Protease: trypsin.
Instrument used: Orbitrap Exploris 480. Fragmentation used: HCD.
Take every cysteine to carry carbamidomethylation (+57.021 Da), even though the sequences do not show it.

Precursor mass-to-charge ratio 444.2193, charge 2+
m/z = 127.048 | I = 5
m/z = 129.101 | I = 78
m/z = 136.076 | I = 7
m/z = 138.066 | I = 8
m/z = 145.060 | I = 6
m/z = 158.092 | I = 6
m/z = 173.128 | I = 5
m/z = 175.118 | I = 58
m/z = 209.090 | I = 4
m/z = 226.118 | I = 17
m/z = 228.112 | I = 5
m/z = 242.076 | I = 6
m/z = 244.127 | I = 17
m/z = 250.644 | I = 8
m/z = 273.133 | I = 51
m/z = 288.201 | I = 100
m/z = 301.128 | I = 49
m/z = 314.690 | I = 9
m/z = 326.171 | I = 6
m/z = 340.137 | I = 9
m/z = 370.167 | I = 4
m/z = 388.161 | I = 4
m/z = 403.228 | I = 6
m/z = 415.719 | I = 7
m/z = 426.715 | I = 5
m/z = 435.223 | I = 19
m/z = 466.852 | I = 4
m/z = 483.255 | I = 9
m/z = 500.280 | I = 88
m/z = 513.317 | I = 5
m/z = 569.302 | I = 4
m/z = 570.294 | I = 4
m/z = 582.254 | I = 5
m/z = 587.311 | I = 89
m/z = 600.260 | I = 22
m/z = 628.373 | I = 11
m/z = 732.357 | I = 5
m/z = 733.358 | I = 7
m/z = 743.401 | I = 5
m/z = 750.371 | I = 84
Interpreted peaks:
mz,ion
175.118,y1 +R
403.228,y3 +ID
500.280,y4 +P
250.644,y4 2+
587.311,y5 +S
750.371,y6 +Y
301.128,b2 +HY
388.161,b3 +S
158.092,y1-NH3
483.255,y4-NH3
569.302,y5-H2O
732.357,y6-H2O
273.133,a2
326.171,int(PID)
136.076,Y immonium
Peptide candidates:
1. HYSPIDR, probability 0.90
Modified residues: none
Molecular formula: C39H58N12O12
Calculated monoisotopic mass: 886.4297 Da
Share of listed intensity explained: 57%
Bond coverage: 5 of 6
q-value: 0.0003
Precursor neutral mass: 886.424 Da